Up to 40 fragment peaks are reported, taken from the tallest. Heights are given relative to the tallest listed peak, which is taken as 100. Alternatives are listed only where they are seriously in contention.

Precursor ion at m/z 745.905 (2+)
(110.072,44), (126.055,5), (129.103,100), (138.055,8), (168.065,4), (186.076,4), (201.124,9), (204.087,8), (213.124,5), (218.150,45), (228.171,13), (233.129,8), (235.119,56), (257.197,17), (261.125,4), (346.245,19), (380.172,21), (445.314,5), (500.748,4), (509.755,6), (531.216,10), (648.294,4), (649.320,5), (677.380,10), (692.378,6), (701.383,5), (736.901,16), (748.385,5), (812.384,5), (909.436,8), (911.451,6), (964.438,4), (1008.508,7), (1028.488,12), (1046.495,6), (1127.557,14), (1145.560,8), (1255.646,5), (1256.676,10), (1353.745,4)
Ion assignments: 235.119 = b2, 218.150 = y2, 110.072 = imm(H), 380.172 = b3-18, 346.245 = y3, 257.197 = int. KK, 736.901 = p-18^2, 1127.557 = b9-18, 228.171 = int. VK, 1028.488 = b8-18, 677.380 = y11^2, 201.124 = y2-17, 233.129 = int. PY-28, 1145.560 = b9, 1046.495 = b8, 692.378 = b11-18^2, 1255.646 = b10-18, 445.314 = y4, 701.383 = b11^2, 1353.745 = y11, 261.125 = int. PY
Candidate: HPYKEEYVVKKA (99%)
Chemical formula: C70H107N17O19; Monoisotopic mass: 1489.7929 Da; Cleavages seen: 6 of 11; From protein: Pupal cuticle protein (HERILL_LOCUS12885, A0A7R8V080); Residues: 117-128; Protein's organism: Hermetia illucens; Observed mass: 1489.795 Da

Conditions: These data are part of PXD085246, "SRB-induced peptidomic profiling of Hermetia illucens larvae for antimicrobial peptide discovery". Species sampled: Hermetia illucens. The study looks for antimicrobial peptides that black soldier fly larvae make when challenged with the sulfate-reducing bacterium Desulfovibrio vulgaris. Fifth-instar larvae injected with D. vulgaris were compared with untreated control larvae by peptidomics, and upregulated peptides were screened as antimicrobial candidates. Experimental condition: material: whole larvae; time: fifth-instar larvae, 24 h after challenge; treatment: untreated control; extract: 8 M urea lysate, ultrafiltration filtrate (peptides). Protease treatment was omitted before the peptides were measured. Acquired on Q Exactive HF-X with HCD.